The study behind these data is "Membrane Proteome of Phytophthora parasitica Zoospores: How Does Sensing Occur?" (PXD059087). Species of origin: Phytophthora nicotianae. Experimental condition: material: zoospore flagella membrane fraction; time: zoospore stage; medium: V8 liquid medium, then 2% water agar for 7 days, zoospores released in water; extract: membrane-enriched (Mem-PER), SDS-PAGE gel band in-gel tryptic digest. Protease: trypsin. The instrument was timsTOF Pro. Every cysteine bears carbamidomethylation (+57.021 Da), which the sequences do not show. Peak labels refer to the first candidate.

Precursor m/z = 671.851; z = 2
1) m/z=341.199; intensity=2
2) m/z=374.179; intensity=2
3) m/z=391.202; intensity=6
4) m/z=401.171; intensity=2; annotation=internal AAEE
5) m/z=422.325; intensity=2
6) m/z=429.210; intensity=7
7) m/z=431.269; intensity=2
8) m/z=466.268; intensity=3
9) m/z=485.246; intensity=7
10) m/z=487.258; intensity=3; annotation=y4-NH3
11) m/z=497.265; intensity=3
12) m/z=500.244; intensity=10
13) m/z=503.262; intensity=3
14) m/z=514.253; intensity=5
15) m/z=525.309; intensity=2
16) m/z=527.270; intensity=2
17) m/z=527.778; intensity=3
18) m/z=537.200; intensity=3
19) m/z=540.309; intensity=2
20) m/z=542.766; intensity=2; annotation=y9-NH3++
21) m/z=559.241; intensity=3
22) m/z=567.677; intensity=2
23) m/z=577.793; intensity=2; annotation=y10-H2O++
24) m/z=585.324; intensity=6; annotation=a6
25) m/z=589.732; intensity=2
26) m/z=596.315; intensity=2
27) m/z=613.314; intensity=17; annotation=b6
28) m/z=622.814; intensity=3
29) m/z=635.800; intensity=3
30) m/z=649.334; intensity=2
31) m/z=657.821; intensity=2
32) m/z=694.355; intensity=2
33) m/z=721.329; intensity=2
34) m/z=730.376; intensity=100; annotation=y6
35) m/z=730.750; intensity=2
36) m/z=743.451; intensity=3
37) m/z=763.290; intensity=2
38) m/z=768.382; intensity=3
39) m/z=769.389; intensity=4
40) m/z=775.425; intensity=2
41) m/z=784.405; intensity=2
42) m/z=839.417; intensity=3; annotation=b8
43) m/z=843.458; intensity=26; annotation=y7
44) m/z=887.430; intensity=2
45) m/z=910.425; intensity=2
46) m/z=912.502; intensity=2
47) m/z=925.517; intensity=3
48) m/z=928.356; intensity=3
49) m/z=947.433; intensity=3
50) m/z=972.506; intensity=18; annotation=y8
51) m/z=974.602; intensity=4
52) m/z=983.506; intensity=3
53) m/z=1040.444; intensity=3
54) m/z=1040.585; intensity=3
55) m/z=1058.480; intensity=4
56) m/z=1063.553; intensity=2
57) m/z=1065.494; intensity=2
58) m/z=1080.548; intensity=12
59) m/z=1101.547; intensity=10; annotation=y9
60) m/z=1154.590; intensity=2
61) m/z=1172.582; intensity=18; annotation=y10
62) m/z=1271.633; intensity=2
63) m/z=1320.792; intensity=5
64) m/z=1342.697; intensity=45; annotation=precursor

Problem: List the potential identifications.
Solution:
#1 VAAEELPELSER (0.99)

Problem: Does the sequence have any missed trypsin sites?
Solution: No, none.

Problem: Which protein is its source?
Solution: Grx4 family monothiol glutaredoxin (L917_13104, W2KRP6), residues 65 to 76 (shared; other genes: 3).

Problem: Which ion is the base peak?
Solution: m/z 730.376 is y6: the last 6 residues (PELSER), charge 1+.